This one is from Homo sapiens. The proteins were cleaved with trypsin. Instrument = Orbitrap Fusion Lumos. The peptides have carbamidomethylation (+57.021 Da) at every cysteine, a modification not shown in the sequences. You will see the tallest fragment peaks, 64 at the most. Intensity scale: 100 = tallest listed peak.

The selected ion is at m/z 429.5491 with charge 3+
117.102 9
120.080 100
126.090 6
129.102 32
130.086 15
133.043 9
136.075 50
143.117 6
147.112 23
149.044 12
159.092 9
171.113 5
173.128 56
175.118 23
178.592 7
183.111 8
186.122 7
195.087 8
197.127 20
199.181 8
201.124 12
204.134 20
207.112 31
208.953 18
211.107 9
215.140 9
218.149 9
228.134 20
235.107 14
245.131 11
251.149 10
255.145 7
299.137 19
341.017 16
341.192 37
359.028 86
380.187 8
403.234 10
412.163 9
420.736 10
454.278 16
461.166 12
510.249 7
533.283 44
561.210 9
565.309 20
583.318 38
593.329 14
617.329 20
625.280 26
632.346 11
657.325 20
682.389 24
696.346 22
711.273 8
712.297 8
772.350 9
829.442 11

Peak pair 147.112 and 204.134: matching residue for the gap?
Gap: 57.022 | Match: glycine (G) | Residue mass: 57.021

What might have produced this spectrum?
VQDDFVEIHGK
Posterior probability: 0.99

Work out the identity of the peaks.
120.080: imm F, 129.102: y1-H2O, 130.086: y1-NH3, 147.112: y1, 186.122: y2-H2O, 204.134: y2, 211.107: b2-NH3, 228.134: b2, 341.192: y3, 454.278: y4, 565.309: y5-H2O, 583.318: y5, 682.389: y6

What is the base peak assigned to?
At m/z 120.080 the ion is imm F, which denotes the immonium ion of phenylalanine.

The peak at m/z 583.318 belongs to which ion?
mz=583.318; ion=y5; description=the last 5 residues (EIHGK), charge 1+

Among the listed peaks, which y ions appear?
y1, y2, y3, y4, y5 and y6.

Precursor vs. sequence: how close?
The mass error is -3.7 ppm, as the calculated m/z is 429.5507.